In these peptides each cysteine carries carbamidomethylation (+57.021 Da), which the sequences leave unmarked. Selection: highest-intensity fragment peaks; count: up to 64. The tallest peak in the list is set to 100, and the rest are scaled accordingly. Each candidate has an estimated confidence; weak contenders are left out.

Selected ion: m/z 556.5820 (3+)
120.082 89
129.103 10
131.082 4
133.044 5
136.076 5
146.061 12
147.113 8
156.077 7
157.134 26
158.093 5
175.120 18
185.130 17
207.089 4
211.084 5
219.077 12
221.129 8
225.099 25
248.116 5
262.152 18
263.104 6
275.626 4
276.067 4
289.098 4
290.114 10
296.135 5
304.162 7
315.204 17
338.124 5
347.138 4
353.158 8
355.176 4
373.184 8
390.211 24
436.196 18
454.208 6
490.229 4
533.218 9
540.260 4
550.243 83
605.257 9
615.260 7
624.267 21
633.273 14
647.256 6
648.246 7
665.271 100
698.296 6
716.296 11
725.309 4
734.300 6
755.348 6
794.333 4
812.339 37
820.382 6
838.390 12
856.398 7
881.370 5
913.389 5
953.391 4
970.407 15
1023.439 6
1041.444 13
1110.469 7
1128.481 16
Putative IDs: {"LAW[Dioxidation]HSAGTFDCQSR": "90%"}
Formula: C70H102N22O24S
Monoisotopic mass: 1666.7158 Da
Precursor mass error: +5.0 ppm
Share of listed intensity explained: 77%
Bond coverage: 12 of 13
From protein: L-ascorbate peroxidase 1, cytosolic (APX1, Q05431)
Order taken from the database: L1-A2
Assigned peaks: y_5 665.271, Imm-F 120.082, y_4 550.243, y_6 812.339, a_2 157.134, HS internal 225.099, y_3 390.211, y_11-H2O++ 624.267, y_2 262.152, y_1 175.120, b_2 185.130, y_10 1128.481, y_8 970.407, y_11++ 633.273, y_9 1041.444, b_8-H2O 838.390, AW[Dioxidation] internal 290.114, y_4-NH3 533.218, y_3-NH3 373.184, HSAG internal 353.158, y_5-NH3 648.246, b_8 856.398, y_10-H2O 1110.469, y_9-H2O 1023.439, y_5-H2O 647.256, FD internal 263.104, b_7 755.348, Imm-C(cam) 133.044, HSA internal 296.135, y_7 913.389, y_1-NH3 158.093, y_4++ 275.626, b_4 540.260, y_6-H2O 794.333, y_8-NH3 953.391, DC internal 276.067, CQ internal 289.098, HS-H2O internal 207.089

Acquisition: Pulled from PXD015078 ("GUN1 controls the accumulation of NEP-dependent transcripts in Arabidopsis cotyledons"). The sample is from Arabidopsis thaliana. The sample: strain: Col-0; genotype: wild type; material: seedlings (cotyledons); treatment: none (no lincomycin); time: 6 days after sowing; extract: soluble protein fraction. The sample was digested using trypsin. Tandem mass spectra were obtained on Q Exactive.